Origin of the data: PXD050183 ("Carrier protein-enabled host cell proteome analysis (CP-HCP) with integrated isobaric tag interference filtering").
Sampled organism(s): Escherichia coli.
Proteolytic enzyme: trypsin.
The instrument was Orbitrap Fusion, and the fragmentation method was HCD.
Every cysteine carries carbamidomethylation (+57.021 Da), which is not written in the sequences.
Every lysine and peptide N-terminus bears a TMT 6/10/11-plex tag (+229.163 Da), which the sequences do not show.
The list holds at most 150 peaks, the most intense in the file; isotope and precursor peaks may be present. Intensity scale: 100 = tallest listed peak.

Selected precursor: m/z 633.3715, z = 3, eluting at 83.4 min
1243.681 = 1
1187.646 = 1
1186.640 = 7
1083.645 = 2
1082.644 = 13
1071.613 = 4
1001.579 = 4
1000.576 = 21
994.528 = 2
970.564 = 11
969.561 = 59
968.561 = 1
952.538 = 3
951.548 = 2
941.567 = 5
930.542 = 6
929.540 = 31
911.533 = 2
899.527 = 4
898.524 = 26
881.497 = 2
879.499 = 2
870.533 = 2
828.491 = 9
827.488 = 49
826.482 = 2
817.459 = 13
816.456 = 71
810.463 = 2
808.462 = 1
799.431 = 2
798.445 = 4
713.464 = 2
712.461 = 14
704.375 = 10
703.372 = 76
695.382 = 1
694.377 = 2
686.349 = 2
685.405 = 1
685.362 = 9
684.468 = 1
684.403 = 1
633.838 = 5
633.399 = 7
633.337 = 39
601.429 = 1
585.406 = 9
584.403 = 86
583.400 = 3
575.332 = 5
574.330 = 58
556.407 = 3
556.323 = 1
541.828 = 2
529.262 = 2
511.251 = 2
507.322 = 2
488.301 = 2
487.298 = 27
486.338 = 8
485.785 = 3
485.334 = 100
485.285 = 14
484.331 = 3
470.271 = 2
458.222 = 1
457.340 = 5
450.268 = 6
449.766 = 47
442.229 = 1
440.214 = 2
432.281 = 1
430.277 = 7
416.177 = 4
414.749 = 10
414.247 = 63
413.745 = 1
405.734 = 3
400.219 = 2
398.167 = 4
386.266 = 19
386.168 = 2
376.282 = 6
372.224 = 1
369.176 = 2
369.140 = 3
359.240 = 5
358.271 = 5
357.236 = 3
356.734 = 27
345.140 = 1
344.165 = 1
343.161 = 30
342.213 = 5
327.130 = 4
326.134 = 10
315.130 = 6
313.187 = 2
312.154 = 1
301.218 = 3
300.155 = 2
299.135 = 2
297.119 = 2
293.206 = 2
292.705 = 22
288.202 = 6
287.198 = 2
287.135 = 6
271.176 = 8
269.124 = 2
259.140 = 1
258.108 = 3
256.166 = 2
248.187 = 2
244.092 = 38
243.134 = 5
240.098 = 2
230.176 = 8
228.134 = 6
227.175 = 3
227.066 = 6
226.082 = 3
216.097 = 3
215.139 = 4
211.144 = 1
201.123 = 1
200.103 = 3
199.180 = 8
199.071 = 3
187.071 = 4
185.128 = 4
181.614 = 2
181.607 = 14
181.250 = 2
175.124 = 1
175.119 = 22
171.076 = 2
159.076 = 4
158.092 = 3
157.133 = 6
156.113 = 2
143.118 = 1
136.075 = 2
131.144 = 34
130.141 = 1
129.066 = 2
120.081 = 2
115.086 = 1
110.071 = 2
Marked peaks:
- y1, 175.12
- y2, 288.20
- y3, 359.24
- y4, 430.28
- y5, 487.30
- y6, 574.33
- y7, 703.37
- y8, 816.46
- y9, 929.54
- y10, 1000.58
- y11, 1071.61
- y12, 1186.64
- b5, 712.46
- b6, 827.49
- b7, 898.52
- b8, 969.56
- b9, 1082.64
- y1-NH3, 158.09
- y2-NH3, 271.18
- y3-NH3, 342.21
- y5-NH3, 470.27
- y6-H2O, 556.32
- y7-H2O, 685.36
- y7-NH3, 686.35
- y8-H2O, 798.45
- y8-NH3, 799.43
- y8-NH3 2+, 400.22
- y9-H2O, 911.53
- b6-NH3, 810.46
- b7-NH3, 881.50
- b8-H2O, 951.55
- a8, 941.57
- internal-GA, 129.07
- internal-AL-CO, 157.13
- internal-DA-CO, 159.08
- internal-AL, 185.13
- internal-DA, 187.07
- internal-LL-CO, 199.18
- internal-GAA, 200.10
- internal-LE-CO, 215.14
- internal-SGA, 216.10
- internal-LL, 227.18
- internal-VQ, 228.13
- internal-LE, 243.13
- internal-QD, 244.09
- internal-AAL, 256.17
- internal-DAA, 258.11
- internal-SGAA, 287.14
- internal-GAAI, 313.19
- internal-QDA, 315.13
- internal-VQD, 343.16
- internal-ESGA, 345.14
- internal-QDAA, 386.17
- internal-VVQD, 442.23
- reporter ion, 130.14
- reporter ion, 131.14
- internal-VQD M+1, 344.17
- y5 M+1, 488.30
- y6 M+1, 575.33
- y7 M+1, 704.38
- b5 M+1, 713.46
- y8 M+1, 817.46
- b6 M+1, 828.49
- b7 M+1, 899.53
- y9 M+1, 930.54
- b8 M+1, 970.56
- y10 M+1, 1001.58
- b9 M+1, 1083.65
- y12 M+1, 1187.65
Peptide: GVVVQDAALLESGAAIR
Probability: 0.99
Calculated monoisotopic mass: 1897.0836 Da | Precursor error: +4.8 ppm | Explained intensity: 56% | Bonds covered: 12 of 16 | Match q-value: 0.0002 | Protein match: Uncharacterized tRNA/rRNA methyltransferase YfiF (yfiF, P0AGJ6) | Location: 225-241 | Measured neutral mass: 1897.093 Da | Residues whose order the peaks leave open: G1-Q5